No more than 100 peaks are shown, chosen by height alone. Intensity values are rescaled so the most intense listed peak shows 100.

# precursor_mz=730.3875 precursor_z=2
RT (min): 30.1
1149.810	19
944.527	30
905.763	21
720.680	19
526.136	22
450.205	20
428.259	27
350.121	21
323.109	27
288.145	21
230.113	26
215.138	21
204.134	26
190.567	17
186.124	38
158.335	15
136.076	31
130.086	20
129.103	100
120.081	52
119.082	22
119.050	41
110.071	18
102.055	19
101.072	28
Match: KAVQGAELSEAGNGK selected as M+1 - possible
Matched peaks: 101.072 (imm(Q)), 102.055 (imm(E)), 129.103 (y1-H2O), 130.086 (y1-NH3), 186.124 (y2-H2O), 204.134 (y2)

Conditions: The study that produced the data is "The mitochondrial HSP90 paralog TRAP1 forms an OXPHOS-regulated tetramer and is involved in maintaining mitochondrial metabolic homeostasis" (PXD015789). The sample was sourced from Homo sapiens. Conditions of this sample: strain: HEK293T; material: mitochondrial lysate pull-down; treatment: control IP. Digestion was done with trypsin. The measurements used Q Exactive as the mass spectrometer and HCD for fragmentation.